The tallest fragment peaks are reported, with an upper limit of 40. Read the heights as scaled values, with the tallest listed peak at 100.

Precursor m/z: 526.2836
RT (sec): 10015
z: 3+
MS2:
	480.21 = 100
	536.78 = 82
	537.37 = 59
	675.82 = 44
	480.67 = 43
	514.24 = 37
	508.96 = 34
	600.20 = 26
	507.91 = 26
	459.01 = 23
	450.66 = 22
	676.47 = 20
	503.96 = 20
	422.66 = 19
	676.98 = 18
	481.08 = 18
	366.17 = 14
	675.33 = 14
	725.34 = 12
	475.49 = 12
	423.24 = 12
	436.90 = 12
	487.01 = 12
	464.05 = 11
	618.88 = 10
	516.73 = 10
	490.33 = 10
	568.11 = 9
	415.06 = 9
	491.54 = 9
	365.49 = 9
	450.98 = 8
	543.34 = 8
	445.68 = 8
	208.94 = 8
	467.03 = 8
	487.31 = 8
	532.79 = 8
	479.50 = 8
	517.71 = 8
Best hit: EPDYLDIPAFLRK - very high
Elemental formula: C74H113N17O21; Calculated mass: 1575.8297 Da; Share of listed intensity explained: 38%; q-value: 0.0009; Source protein: Cell division protein FtsZ (ftsZ, P0A9A8); Residues: 368-380; Taxon: Escherichia coli
Interpreted peaks:
366.17 → y6++
422.66 → y7++
480.21 → y8++
487.31 → b4-H2O
507.91 → b9++
536.78 → y9++
600.20 → b5-H2O
675.82 → y11++

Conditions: The sample was taken from Escherichia coli. The sample: material: cells. Enzymatic digestion was performed using trypsin. MS instrument: LTQ Orbitrap Elite. Fragment m/z values are accurate only to about 0.5.